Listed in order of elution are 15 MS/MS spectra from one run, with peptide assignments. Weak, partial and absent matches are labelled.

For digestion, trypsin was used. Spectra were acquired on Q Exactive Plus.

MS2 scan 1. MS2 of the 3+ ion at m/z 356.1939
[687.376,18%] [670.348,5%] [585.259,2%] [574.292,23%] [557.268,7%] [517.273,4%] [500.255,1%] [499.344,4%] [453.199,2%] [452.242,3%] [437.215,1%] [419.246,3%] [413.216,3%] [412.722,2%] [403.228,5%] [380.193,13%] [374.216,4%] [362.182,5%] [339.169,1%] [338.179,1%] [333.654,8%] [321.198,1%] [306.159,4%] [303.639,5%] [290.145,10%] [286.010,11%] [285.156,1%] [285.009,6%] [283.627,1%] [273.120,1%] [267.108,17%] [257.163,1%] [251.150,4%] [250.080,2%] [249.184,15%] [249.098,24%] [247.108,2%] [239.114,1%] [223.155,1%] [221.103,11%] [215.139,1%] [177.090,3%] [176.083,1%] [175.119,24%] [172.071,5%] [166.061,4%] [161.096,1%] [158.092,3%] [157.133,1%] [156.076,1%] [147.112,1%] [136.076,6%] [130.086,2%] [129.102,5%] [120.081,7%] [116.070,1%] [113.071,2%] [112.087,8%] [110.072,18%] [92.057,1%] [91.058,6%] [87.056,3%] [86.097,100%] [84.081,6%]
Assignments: 86.097 [L/I immonium], 87.056 [N immonium], 110.072 [H immonium], 112.087 [R-NH3 immonium], 158.092 [y1-NH3], 172.071 [internal-GN], 175.119 [y1], 215.139 [a2], 223.155 [internal-HI-CO], 239.114 [internal-EH-CO], 249.098 [internal-EH-H2O], 251.150 [internal-HI], 267.108 [internal-EH], 273.120 [y2-NH3], 285.156 [internal-IGN], 290.145 [y2], 362.182 [b3-H2O], 380.193 [b3], 403.228 [y3], 412.722 [y7(2+)], 437.215 [internal-EHIG], 517.273 [y4], 557.268 [y5-NH3], 574.292 [y5], 670.348 [y6-NH3], 687.376 [y6]
ID: IEHIGNLDR
Reliability: 0.99

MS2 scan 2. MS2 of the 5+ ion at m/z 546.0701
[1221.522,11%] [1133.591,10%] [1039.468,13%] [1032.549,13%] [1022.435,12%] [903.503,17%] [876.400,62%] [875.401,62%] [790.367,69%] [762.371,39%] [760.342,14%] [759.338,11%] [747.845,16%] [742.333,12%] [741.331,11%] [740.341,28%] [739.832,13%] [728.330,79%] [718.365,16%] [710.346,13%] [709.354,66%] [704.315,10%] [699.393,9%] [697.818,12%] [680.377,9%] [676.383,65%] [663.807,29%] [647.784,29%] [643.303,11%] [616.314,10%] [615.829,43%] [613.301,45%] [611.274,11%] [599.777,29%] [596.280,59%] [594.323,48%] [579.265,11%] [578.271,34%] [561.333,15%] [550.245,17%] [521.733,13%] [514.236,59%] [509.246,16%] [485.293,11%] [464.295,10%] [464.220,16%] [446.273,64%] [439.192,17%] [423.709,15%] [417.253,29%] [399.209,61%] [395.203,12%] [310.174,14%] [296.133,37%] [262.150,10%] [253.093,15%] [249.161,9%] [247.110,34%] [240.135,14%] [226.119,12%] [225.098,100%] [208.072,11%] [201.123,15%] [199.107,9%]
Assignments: 225.098 [a2], 253.093 [b2], 439.192 [b4], 446.273 [y4], 615.829 [y12(2+)], 647.784 [b11(2+)], 676.383 [y6], 747.845 [b13(2+)], 903.503 [y9], 1032.549 [y10], 1133.591 [y11]
ID: HDSVHGKFPC[+57.0215]EVTPTEGGIMVGNKK isolated at M+2
Reliability: 0.90

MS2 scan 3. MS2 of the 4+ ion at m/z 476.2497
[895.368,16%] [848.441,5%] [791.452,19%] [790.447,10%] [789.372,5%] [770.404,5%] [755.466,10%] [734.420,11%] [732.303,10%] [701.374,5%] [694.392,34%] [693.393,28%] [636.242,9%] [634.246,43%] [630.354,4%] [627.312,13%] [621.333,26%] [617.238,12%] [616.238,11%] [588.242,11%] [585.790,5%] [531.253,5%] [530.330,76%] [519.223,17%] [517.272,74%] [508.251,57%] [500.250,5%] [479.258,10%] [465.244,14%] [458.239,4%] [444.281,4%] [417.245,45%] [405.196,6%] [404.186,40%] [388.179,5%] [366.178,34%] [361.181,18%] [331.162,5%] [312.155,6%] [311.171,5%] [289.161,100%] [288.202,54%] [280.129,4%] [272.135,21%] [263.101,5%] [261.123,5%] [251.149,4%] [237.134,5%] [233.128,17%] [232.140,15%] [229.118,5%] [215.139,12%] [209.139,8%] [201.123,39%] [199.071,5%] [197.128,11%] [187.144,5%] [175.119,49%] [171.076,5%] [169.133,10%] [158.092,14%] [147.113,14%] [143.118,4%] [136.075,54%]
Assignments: 158.092 [y1-NH3], 175.119 [y1], 201.123 [a2], 229.118 [b2], 233.128 [b4(2+)], 272.135 [y2-NH3], 289.161 [y2], 366.178 [b3], 404.186 [y3], 465.244 [b4], 500.250 [y4-NH3], 517.272 [y4], 585.790 [b10(2+)], 627.312 [b11-H2O(2+)], 630.354 [y5], 701.374 [b6], 848.441 [b7]
ID: DIHVVHFHGQTLLDNR isolated at M+1
Reliability: 0.99

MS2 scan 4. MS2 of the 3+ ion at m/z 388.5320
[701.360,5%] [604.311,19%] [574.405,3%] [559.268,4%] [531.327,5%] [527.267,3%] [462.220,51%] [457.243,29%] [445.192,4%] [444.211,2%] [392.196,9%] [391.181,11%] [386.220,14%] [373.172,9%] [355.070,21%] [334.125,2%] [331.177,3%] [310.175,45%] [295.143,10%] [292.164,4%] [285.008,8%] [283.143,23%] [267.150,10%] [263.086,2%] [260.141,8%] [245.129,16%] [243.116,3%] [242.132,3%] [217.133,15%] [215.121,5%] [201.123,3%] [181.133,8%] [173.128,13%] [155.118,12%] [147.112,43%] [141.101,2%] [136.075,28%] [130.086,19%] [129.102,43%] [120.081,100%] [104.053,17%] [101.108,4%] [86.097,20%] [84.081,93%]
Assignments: 84.081 [K-NH3 immonium], 101.108 [a1], 104.053 [M immonium], 120.081 [F immonium], 129.102 [y1-H2O], 130.086 [y1-NH3], 136.075 [Y immonium], 147.112 [y1], 217.133 [internal-PF-CO], 242.132 [b2-H2O], 243.116 [b2-NH3], 245.129 [internal-PF], 260.141 [b2], 263.086 [internal-MM], 267.150 [internal-FF-CO], 292.164 [y2-H2O], 295.143 [internal-FF], 310.175 [y2], 334.125 [internal-MMA], 373.172 [b3-H2O], 391.181 [b3], 392.196 [internal-PFF], 444.211 [b4-H2O], 445.192 [b4-NH3], 457.243 [y3], 462.220 [b4], 559.268 [b5], 604.311 [y4], 701.360 [y5]
ID: KMMAPFFYK isolated at M+1
Reliability: 0.99

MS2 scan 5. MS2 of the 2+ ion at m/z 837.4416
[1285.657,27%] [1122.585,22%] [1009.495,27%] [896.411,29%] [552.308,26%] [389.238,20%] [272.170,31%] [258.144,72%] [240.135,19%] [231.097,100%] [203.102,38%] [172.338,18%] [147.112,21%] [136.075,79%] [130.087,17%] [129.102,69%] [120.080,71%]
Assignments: 129.102 [y1-H2O], 130.087 [y1-NH3], 136.075 [Y immonium], 147.112 [y1], 203.102 [a2], 231.097 [b2], 258.144 [y2-H2O], 389.238 [y3], 552.308 [y4], 896.411 [b8], 1009.495 [b9], 1122.585 [b10], 1285.657 [b11]
ID: TEVNTN[+0.9840]HVLIYIEK
Reliability: 0.50
Other possibilities: TEVN[+0.9840]TNHVLIYIEK 0.35; another sequence or form 0.15
Localization is not certain.

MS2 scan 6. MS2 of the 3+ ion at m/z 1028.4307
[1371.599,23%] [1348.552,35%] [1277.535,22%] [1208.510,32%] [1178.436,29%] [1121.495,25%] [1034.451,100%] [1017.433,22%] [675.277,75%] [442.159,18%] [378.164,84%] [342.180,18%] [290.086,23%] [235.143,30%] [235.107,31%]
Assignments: 235.107 [internal-AY], 235.143 [a2], 378.164 [b3], 442.159 [internal-YDY], 675.277 [internal-PC[+57.0215]SSDK], 1017.433 [y18(2+)], 1034.451 [y9], 1121.495 [y10], 1178.436 [b9], 1208.510 [y11], 1277.535 [b10], 1348.552 [b11], 1371.599 [y12]
ID: VYDYYETDEVAYAEYSSPC[+57.0215]SSDKQNV isolated at M+1
Reliability: 0.90

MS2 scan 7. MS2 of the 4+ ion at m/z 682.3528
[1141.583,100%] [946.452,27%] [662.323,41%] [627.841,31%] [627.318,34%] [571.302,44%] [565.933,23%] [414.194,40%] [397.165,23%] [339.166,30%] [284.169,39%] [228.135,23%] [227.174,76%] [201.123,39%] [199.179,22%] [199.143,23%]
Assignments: 199.179 [internal-IL-CO], 201.123 [internal-SL], 227.174 [internal-IL], 228.135 [internal-LN], 284.169 [y2], 414.194 [internal-QGVE], 571.302 [y11(2+)], 627.318 [y6], 627.841 [y12(2+)], 946.452 [b10], 1141.583 [y11]
ID: SGSLTSQGVELNADILGTDKINTGAHK
Reliability: 0.60
Other possibilities: another sequence or form 0.40

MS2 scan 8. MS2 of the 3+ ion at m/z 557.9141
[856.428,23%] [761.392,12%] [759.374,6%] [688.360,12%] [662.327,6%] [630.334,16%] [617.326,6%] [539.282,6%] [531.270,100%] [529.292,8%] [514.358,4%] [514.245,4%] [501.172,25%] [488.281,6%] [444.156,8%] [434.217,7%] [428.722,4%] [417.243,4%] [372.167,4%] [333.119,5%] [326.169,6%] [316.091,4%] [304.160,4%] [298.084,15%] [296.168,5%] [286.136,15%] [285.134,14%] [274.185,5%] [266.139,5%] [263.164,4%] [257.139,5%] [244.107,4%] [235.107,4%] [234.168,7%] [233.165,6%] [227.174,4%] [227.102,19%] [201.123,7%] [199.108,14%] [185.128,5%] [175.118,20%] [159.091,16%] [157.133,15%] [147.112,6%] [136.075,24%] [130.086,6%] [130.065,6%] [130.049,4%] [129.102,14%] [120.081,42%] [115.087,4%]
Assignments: 159.091 [W immonium], 175.118 [y1], 199.108 [internal-EP-CO], 227.102 [internal-EP], 244.107 [internal-GW], 266.139 [y4(2+)], 274.185 [y2], 298.084 [b3-H2O], 316.091 [b3], 326.169 [internal-PEV], 372.167 [internal-QGW], 428.722 [y7(2+)], 434.217 [y3], 444.156 [b4], 501.172 [b5], 514.245 [y4-NH3], 531.270 [y4], 630.334 [y5], 759.374 [y6], 856.428 [y7]
ID: C[+39.9949]TAQGWEPEVPC[+57.0215]VR
Reliability: 0.70
Other possibilities: another sequence or form 0.30

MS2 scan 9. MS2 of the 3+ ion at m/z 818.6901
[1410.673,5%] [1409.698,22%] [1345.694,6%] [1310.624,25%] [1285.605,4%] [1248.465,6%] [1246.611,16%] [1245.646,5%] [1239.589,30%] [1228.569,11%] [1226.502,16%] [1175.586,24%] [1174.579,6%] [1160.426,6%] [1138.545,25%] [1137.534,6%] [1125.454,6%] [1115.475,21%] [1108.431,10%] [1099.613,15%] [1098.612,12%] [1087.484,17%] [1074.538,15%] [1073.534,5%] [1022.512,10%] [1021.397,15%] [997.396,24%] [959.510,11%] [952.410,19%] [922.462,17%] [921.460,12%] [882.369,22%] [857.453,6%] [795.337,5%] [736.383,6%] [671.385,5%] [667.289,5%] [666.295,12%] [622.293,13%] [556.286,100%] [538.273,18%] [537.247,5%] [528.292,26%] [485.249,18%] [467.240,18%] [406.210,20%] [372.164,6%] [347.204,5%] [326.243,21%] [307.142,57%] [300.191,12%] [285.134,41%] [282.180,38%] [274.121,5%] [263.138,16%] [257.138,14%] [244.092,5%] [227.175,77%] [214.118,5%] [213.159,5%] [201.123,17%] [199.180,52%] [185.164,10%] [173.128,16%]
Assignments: 173.128 [a2], 201.123 [b2], 282.180 [b3-H2O], 300.191 [b3], 307.142 [y2], 406.210 [y3], 537.247 [y4], 666.295 [y5], 795.337 [y6], 882.369 [y7], 952.410 [b8], 997.396 [y8], 1021.397 [y16(2+)], 1087.484 [a9], 1108.431 [y9-NH3], 1115.475 [b9], 1125.454 [y9], 1226.502 [y10], 1228.569 [b10]
ID: LSVLC[+57.0215]QDNYLTQDSEEMVC[+57.0215]K plus a sodium ion in place of a proton (+21.982 Da), site not determined
Reliability: 0.90

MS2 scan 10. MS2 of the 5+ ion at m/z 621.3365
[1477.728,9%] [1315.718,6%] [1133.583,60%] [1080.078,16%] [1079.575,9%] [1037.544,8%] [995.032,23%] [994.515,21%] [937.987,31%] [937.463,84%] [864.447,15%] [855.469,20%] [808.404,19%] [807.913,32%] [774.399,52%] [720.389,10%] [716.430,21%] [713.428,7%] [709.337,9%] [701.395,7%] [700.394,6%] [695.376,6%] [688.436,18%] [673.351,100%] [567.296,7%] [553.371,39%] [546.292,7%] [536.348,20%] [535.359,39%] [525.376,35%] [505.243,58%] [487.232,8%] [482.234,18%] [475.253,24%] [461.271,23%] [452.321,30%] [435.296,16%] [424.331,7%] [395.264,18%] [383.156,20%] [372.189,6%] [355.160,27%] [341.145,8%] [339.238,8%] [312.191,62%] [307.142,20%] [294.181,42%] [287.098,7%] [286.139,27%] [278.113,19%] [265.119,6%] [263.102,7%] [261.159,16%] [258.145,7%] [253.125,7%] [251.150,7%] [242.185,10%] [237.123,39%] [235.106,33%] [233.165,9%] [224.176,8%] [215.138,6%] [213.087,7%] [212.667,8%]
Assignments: 213.087 [internal-PD], 215.138 [internal-IT], 224.176 [b2-H2O], 233.165 [internal-LF-CO], 237.123 [internal-TY-CO], 242.185 [b2], 251.150 [internal-IH], 261.159 [internal-LF], 265.119 [internal-TY], 278.113 [internal-YN], 286.139 [internal-N[+0.9840]GI], 287.098 [internal-NN[+0.9840]G], 294.181 [internal-PIT-H2O], 312.191 [internal-PIT], 339.238 [b3], 341.145 [internal-PDQ], 424.331 [a4], 435.296 [b4-NH3], 452.321 [b4], 461.271 [y4], 475.253 [internal-PITY], 482.234 [internal-HTDK], 525.376 [a5], 535.359 [b5-H2O], 536.348 [b5-NH3], 553.371 [b5], 567.296 [y10(2+)], 673.351 [y6], 688.436 [a6], 716.430 [b6], 774.399 [y7], 807.913 [y14(2+)], 855.469 [b15-NH3(2+)], 864.447 [y15(2+)], 937.463 [y8], 937.987 [y16(2+)], 994.515 [y17(2+)], 1079.575 [y19(2+)], 1080.078 [y19(2+) 13C], 1133.583 [y10], 1477.728 [y13]
ID: KIPITYNN[+0.9840]GILFIHTDKPVYTPDQSVK
Reliability: 0.80
Other possibilities: KIPITYN[+0.9840]NGILFIHTDKPVYTPDQSVK 0.10

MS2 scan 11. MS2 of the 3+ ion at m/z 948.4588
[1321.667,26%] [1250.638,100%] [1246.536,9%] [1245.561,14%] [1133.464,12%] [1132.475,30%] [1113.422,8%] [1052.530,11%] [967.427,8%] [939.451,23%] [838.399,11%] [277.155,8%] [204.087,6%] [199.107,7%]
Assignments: 199.107 [internal-PT], 277.155 [internal-IY], 838.399 [y7], 939.451 [y8], 967.427 [b9-H2O], 1052.530 [y9], 1132.475 [b10], 1245.561 [b11], 1250.638 [y11], 1321.667 [y12]
ID: LPQGC[+57.0215]AEQTM[+15.9949]IYLAPTLTASNYLDR isolated at M+1
Reliability: 0.60
Other possibilities: LPQGC[+57.0215]AEQ[+0.9840]TM[+15.9949]IYLAPTLTASNYLDR 0.15; LPQ[+0.9840]GC[+57.0215]AEQTM[+15.9949]IYLAPTLTASNYLDR 0.15
The extra dalton could be deamidation or an isotope peak.

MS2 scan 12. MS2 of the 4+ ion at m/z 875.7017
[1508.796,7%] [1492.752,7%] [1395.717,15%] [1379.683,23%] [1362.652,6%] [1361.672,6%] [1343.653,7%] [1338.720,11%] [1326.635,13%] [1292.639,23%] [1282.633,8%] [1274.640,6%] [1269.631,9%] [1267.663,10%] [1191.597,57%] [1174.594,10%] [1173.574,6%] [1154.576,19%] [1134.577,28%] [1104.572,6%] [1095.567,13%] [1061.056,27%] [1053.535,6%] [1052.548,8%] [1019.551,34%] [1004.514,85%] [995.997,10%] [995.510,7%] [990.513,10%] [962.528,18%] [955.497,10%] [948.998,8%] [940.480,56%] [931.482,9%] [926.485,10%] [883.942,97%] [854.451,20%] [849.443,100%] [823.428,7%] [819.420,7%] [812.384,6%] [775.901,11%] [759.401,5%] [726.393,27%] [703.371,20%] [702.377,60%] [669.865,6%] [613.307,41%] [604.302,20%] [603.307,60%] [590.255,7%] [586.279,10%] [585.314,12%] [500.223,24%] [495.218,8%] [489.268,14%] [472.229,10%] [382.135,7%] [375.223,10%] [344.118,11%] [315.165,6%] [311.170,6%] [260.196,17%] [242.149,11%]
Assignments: 242.149 [internal-LQ], 260.196 [y2], 344.118 [internal-NND], 375.223 [y3], 472.229 [a4], 489.268 [y4], 500.223 [b4], 585.314 [a5], 586.279 [y5-NH3], 603.307 [y5], 613.307 [b5], 669.865 [b11(2+)], 702.377 [y6], 726.393 [b6], 775.901 [b13(2+)], 819.420 [b14(2+)], 849.443 [y7], 854.451 [b7], 883.942 [b15(2+)], 931.482 [b16-H2O(2+)], 940.480 [b16(2+)], 955.497 [b8], 962.528 [y8], 995.510 [b17-H2O(2+)], 995.997 [b17-NH3(2+)], 1004.514 [b17(2+)], 1019.551 [y9], 1052.548 [b18-NH3(2+)], 1061.056 [b18(2+)], 1095.567 [b19-H2O(2+)], 1104.572 [b19(2+)], 1134.577 [y10], 1191.597 [y11], 1269.631 [b23(2+)], 1274.640 [y12-H2O], 1292.639 [y12], 1338.720 [b11], 1361.672 [y13-H2O], 1362.652 [y13-NH3], 1379.683 [y13], 1492.752 [y14]
ID: SFQHLLQTLNRPDSELQLSTGN[+0.9840]GLFVNNDLK
Reliability: 0.99

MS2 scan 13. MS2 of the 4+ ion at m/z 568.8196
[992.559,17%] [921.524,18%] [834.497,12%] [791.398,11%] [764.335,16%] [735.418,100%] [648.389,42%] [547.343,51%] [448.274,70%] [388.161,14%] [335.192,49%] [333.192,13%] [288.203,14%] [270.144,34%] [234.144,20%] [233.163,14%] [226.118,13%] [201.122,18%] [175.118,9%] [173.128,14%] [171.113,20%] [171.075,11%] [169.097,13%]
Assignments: 169.097 [internal-PA], 171.113 [a2], 173.128 [internal-SL-CO], 201.122 [internal-SL], 234.144 [y2], 270.144 [b3], 335.192 [y3], 448.274 [y4], 547.343 [y5], 648.389 [y6], 735.418 [y7], 834.497 [y8], 921.524 [y9], 992.559 [y10]
ID: TPAVHASLDKFLASVSTVLTSK
Reliability: 0.45
Other possibilities: TPAVHASLDKFIASVSTVLTSK 0.45
I/L variants: identical fragment masses.

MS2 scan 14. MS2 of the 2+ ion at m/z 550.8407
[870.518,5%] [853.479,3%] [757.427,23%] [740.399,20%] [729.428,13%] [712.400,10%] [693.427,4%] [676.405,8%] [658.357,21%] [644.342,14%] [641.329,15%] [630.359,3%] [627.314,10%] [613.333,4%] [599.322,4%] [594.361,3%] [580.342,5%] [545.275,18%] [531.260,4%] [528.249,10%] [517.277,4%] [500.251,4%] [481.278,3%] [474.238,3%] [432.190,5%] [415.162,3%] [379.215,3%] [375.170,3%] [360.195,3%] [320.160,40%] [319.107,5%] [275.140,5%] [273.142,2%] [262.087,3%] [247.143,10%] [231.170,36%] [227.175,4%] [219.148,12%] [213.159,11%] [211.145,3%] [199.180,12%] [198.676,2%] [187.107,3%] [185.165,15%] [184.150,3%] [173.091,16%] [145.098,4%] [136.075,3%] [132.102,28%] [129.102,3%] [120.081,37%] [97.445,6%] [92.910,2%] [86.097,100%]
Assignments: 86.097 [L/I immonium], 132.102 [y1], 199.180 [a2], 213.159 [y2-H2O], 227.175 [b2], 231.170 [y2], 262.087 [internal-NM[+15.9949]], 319.107 [internal-GNM[+15.9949]], 360.195 [internal-M[+15.9949]IV], 375.170 [internal-NM[+15.9949]I], 432.190 [internal-LGNM[+15.9949]], 474.238 [internal-NM[+15.9949]IV], 481.278 [b5-CH4SO], 517.277 [a5], 528.249 [b5-NH3], 545.275 [b5], 594.361 [b6-CH4SO], 641.329 [b6-NH3], 658.357 [b6], 693.427 [b7-CH4SO], 729.428 [a7], 740.399 [b7-NH3], 757.427 [b7], 853.479 [b8-NH3], 870.518 [b8]
ID: LLGNM[+15.9949]IVIVL
Reliability: 0.99

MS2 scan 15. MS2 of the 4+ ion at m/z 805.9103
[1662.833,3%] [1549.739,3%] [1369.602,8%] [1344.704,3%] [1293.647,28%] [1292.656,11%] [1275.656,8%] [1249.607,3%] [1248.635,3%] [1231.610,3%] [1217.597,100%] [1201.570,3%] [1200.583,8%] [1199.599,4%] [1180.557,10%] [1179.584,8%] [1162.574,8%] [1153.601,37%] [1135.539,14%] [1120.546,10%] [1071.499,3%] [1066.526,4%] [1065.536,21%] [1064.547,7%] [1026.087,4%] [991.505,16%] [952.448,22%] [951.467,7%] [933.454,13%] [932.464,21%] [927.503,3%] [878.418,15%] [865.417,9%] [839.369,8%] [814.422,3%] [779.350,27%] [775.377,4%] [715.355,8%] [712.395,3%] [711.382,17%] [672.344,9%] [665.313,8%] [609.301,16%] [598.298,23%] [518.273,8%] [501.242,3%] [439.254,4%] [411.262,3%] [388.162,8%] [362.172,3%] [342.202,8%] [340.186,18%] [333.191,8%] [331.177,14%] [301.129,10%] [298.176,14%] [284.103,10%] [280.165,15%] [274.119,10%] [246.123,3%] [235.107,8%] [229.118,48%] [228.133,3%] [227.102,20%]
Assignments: 227.102 [internal-PE], 228.133 [internal-NI], 229.118 [b2], 246.123 [internal-SW-CO], 274.119 [internal-SW], 280.165 [internal-PLS-H2O], 298.176 [internal-PLS], 301.129 [internal-WN], 333.191 [y2], 340.186 [internal-IPE], 342.202 [b3], 388.162 [internal-SWN], 411.262 [internal-LPLS], 439.254 [internal-PELV], 501.242 [y4-NH3], 518.273 [y4], 598.298 [internal-PLSWN], 609.301 [y10(2+)], 665.313 [y5], 711.382 [internal-PLSWNI], 715.355 [y6-CH4SO], 779.350 [y6], 814.422 [y7-CH4SO], 878.418 [y7], 927.503 [y8-CH4SO], 991.505 [y8], 1120.546 [y9], 1153.601 [y10-CH4SO], 1179.584 [b11], 1217.597 [y10], 1292.656 [b12]
ID: DILSSNNQHGILPLSWNIPELVNM[+15.9949]GQWK isolated at M+1
Reliability: 0.30
Other possibilities: DILSSNN[+0.9840]QHGILPLSWNIPELVNM[+15.9949]GQWK 0.25; DILSSN[+0.9840]NQHGILPLSWNIPELVNM[+15.9949]GQWK 0.20; DILSSNNQHGILPLSWN[+0.9840]IPELVNM[+15.9949]GQWK 0.05; another sequence or form 0.20
The extra dalton could be deamidation or an isotope peak.